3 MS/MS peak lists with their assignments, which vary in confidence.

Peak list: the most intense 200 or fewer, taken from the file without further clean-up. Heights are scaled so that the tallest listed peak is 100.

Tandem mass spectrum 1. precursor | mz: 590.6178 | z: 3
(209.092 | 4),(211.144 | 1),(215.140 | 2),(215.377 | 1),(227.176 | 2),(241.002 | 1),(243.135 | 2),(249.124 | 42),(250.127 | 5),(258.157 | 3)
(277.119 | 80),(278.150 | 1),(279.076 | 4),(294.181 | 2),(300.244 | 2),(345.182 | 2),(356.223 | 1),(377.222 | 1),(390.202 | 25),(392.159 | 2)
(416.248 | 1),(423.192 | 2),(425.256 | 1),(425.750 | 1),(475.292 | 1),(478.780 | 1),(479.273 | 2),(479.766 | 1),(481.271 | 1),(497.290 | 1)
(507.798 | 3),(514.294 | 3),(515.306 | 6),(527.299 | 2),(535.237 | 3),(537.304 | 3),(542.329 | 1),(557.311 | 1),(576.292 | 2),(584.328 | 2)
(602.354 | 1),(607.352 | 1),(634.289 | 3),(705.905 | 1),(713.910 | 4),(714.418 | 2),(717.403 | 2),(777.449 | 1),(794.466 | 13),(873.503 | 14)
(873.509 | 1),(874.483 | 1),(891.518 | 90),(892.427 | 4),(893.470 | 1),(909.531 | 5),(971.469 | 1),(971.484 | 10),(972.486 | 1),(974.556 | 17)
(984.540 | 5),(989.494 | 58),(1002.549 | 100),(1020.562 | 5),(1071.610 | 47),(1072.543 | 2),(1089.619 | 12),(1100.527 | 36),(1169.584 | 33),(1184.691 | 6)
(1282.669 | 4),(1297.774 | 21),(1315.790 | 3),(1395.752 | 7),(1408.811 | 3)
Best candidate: FELLPT(ph)PPLS(ph)PSRR
Estimated confidence: 99%
Elemental formula: C74H122N20O26P2
Share of listed intensity explained: 54%
Protein's organism: Homo sapiens
Residues the ladder does not order: F1-E2, P5-T6, P7-S10, P11-R14
Fragment annotation:
891.52	y8-98
277.12	b2
989.49	y8
249.12	a2
1169.58	y10-98
390.20	b3
794.47	y7-98
971.48	y8-18
1395.75	y12-98
515.31	y4
250.13	a2 13C
1282.67	y11-98
279.08	PT(ph) internal
634.29	y10^2
258.16	y4^2
243.14	EL internal
584.33	y5-98
215.14	EL-28 internal
392.16	LPT(ph) internal
227.18	LL internal
497.29	y4-18
972.49	y8-18 13C
211.14	LP internal

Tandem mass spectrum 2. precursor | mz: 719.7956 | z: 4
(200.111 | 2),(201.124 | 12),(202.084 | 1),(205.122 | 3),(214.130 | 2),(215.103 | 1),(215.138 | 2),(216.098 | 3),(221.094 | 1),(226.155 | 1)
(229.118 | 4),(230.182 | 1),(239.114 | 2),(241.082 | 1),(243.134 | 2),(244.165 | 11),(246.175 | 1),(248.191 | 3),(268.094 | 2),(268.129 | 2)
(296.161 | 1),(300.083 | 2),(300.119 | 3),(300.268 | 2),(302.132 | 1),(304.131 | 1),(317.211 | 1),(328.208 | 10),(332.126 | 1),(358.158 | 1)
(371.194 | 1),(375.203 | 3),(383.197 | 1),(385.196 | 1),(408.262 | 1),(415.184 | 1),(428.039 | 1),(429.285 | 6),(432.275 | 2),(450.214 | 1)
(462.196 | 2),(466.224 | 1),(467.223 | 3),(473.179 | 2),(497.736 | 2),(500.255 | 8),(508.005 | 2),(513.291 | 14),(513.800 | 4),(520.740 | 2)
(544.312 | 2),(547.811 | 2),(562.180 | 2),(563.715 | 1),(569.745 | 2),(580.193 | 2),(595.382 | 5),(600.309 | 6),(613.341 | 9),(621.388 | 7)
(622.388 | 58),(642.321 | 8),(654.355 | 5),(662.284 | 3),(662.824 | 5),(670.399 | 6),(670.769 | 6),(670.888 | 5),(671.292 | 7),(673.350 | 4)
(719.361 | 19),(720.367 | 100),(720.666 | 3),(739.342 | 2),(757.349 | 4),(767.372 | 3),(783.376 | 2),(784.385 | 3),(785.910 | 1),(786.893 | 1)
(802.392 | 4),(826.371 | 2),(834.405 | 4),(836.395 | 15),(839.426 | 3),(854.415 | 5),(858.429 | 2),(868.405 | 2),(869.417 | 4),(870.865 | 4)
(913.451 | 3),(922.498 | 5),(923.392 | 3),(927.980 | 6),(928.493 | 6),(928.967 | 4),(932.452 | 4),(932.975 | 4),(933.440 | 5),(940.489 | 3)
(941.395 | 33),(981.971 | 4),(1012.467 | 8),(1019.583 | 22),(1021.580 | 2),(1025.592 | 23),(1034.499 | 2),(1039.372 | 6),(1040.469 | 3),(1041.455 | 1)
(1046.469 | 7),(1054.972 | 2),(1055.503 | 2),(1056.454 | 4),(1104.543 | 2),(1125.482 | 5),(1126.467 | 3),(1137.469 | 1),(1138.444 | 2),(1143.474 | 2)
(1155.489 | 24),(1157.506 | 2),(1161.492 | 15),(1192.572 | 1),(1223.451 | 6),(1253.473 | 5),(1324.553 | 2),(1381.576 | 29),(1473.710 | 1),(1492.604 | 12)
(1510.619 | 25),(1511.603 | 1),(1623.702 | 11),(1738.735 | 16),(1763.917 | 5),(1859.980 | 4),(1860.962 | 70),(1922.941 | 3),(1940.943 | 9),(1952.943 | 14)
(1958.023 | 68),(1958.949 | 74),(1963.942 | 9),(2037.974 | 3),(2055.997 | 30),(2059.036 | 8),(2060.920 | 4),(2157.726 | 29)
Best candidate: GRLGEEDS(ph)DVDIEGYDDEEEDGKPK
Estimated confidence: 99%
Elemental formula: C114H175N30O55P
Share of listed intensity explained: 22%
Protein's organism: Homo sapiens
Residues the ladder does not order: G1-R2, L3-E6, S8-D9, G22-K23, P24-K25
Fragment annotation:
941.40	b9-98
1381.58	y12
1510.62	y13
1155.49	b11-98
1738.74	y15
1161.49	y10
1492.60	y13-18
244.17	y2
1623.70	y14
642.32	b6
1046.47	y9
429.29	y4
1039.37	b9
1253.47	b11
757.35	b7
673.35	y6
802.39	y7
1040.47	b10-98
784.39	y7-18
1138.44	b10
739.34	b7-18
1143.47	y10-18
826.37	b8-98
544.31	y5
1324.55	y11
214.13	b2
520.74	b10-98^2
466.22	y8^2
226.16	y2-18
415.18	DIEG internal
358.16	DIE internal

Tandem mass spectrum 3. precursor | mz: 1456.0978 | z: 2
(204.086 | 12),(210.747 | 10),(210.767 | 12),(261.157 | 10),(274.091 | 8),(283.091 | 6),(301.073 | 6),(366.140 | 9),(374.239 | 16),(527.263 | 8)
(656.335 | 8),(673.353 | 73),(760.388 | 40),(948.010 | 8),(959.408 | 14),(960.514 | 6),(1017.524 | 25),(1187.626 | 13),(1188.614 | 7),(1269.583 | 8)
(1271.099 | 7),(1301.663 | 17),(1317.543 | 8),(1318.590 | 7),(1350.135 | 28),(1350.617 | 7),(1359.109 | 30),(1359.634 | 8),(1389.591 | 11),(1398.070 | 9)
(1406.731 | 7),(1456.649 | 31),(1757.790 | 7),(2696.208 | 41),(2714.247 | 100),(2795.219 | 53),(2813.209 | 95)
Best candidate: S(ph)SQGTESGKDS(ph)EQENGLGSLSPSDLNK
Estimated confidence: 35%
Other candidates: SS(ph)QGTESGKDS(ph)EQENGLGSLSPSDLNK, 25%; SSQGTES(ph)GKDS(ph)EQENGLGSLSPSDLNK, 15%; SSQGT(ph)ESGKDS(ph)EQENGLGSLSPSDLNK, 10%
Protein's organism: Homo sapiens
Fragment annotation (best match):
673.35	y6
760.39	y7
1017.52	y10
1301.66	y13
374.24	y3
959.41	b10-98
1187.63	y12
261.16	y2
656.34	y6-17
960.51	y9

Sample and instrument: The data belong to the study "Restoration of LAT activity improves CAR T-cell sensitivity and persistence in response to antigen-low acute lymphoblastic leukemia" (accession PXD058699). Organism(s): Homo sapiens. The study asks why CD22BBz CAR T-cells respond poorly to antigen-low leukemia, using SILAC phosphoproteomics. CD22BBz CAR Jurkat cells were co-incubated for 15 minutes with NALM6 cells expressing wild-type or low CD22. Heavy and light CAR-Jurkat cells were mixed per replicate, with label-flip in two of four replicates. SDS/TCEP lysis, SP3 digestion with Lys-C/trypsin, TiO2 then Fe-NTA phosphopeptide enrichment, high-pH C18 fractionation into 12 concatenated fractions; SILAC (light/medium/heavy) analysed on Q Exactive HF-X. Digestion of the proteins employed trypsin. MS used: Q Exactive HF-X. Charge deconvolution was applied to those fragments whose charge was readable.